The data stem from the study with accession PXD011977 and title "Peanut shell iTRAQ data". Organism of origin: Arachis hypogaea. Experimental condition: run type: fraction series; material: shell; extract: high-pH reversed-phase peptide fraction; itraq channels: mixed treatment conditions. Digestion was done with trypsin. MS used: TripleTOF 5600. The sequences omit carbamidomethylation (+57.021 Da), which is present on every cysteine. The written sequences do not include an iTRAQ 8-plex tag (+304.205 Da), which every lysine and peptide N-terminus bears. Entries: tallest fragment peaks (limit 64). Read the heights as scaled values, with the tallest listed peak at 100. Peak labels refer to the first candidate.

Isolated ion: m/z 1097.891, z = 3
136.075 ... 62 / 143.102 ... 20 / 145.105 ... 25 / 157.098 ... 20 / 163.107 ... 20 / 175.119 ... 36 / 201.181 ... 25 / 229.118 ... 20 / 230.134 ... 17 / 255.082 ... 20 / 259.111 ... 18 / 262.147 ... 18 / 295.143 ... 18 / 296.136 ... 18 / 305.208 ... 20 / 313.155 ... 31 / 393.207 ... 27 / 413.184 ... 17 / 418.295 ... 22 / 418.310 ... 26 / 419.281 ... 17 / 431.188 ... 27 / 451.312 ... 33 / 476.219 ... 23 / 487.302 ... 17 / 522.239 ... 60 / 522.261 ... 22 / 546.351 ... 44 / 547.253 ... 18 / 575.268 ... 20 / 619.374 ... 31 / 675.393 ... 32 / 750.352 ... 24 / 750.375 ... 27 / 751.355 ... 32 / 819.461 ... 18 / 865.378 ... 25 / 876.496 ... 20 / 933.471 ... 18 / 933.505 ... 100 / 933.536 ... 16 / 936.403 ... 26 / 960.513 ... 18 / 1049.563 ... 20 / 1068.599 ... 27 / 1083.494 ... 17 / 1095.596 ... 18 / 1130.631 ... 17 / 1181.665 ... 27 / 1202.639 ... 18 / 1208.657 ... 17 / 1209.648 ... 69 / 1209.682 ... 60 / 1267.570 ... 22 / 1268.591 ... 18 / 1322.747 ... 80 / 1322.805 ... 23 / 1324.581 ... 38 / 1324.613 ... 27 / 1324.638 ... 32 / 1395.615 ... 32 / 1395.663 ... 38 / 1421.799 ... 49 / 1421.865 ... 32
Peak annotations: immonium Y = 136.08, y1 = 175.12, DL internal = 229.12, PSQ-H2O internal = 295.14, PSQ internal = 313.16, b1 = 418.30, PSQY internal = 476.22, y4 = 522.24, b2 = 546.35, PSQYA internal = 547.25, b3 = 675.39, y6 = 750.35, b5 = 819.46, y7 = 865.38, b7 = 933.51, y8 = 936.40, y9 = 1083.49, b9 = 1209.65, y11 = 1267.57, b10 = 1322.75, y12 = 1324.58, y13 = 1395.62, b11 = 1421.80
Candidates, best first: {"LQESGGGYLLVPSQYAGPSFADLDESMR": "99%"}
Cleavages seen: 17 of 27; Neutral mass: 3290.651 Da